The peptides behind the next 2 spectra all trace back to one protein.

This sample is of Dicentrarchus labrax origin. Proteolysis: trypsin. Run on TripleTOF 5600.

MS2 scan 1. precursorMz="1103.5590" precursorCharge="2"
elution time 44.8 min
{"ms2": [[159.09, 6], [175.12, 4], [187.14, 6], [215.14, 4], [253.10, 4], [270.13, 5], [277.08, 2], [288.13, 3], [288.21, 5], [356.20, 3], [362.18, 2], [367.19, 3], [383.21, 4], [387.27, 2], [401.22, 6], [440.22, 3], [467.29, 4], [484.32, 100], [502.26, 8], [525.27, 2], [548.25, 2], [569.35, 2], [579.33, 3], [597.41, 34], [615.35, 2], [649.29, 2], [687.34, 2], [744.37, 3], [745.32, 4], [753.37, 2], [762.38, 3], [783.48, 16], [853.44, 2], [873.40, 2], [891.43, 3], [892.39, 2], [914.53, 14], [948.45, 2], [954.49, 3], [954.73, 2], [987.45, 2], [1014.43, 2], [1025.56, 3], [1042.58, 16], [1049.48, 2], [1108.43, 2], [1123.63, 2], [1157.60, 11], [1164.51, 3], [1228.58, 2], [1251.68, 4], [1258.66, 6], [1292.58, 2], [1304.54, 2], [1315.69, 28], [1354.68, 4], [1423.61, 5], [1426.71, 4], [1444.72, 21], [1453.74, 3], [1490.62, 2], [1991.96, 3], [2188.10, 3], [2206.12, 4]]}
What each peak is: 175.12 = y1; 288.21 = y2; 387.27 = y3; 484.32 = y4; 597.41 = y5; 783.48 = y6; 914.53 = y7; 1042.58 = y8; 1157.60 = y9; 1258.66 = y10; 1315.69 = y11; 1444.72 = y12; 1991.96 = y16; 215.14 = b2; 401.22 = b3; 502.26 = b4; 615.35 = b5; 762.38 = b6; 891.43 = b7; 948.45 = b8; 1049.48 = b9; 1164.51 = b10; 1292.58 = b11; 1423.61 = b12; 467.29 = y4-NH3; 1025.56 = y8-NH3; 1426.71 = y12-H2O; 383.21 = b3-H2O; 744.37 = b6-H2O; 873.40 = b7-H2O; 1228.58 = b11-CH4SO; 187.14 = a2; 270.13 = int. WT-H2O; 288.13 = int. WT; 548.25 = int. WTIM(ox); 159.09 = imm(W)
Leading candidate: TLWTIM(ox)EGTDQMWLPVIR
Reliability: confident

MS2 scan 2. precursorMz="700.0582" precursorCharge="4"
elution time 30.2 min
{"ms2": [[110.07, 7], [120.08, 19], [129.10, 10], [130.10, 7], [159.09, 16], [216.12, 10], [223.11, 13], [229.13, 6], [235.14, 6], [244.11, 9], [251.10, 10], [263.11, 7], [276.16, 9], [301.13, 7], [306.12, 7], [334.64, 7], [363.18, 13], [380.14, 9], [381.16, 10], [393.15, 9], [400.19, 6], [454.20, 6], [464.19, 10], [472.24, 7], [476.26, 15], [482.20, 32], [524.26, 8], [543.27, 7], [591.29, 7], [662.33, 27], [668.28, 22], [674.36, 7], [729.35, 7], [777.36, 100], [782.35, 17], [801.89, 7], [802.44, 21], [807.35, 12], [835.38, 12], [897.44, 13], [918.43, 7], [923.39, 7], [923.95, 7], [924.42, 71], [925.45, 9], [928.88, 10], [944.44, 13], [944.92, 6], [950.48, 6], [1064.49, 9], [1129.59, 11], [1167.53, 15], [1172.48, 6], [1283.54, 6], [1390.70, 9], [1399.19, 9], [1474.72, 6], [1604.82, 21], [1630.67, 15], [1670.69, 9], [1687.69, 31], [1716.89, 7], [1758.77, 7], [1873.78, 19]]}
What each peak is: 276.16 = y2; 363.18 = y3; 476.26 = y4; 591.29 = y5; 662.33 = y6; 777.36 = y7; 924.42 = y8; 1167.53 = y10; 1758.77 = y14; 482.20 = b5; 668.28 = b6; 334.64 = b6^2; 1630.67 = b13; 1687.69 = b14; 1873.78 = b15; 129.10 = y1-H2O; 454.20 = y8-NH3^2; 306.12 = b3-H2O; 393.15 = b4-H2O; 464.19 = b5-H2O; 1670.69 = b14-NH3; 928.88 = b15-NH3^2; 110.07 = imm(H); 120.08 = imm(F); 159.09 = imm(W)
Leading candidate: HGESAWNQENRFC(pam)GWFDADLSEK
Reliability: confident

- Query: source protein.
  Phosphoglycerate mutase (pgam2, A0A8P4GI10).

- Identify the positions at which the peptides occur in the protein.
  HGESAWNQENRFCGWFDADLSEK (12-34), TLWTIMEGTDQMWLPVIR (67-84).

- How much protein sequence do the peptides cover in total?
  The peptides include 41 of the 255 residues of the protein (16%).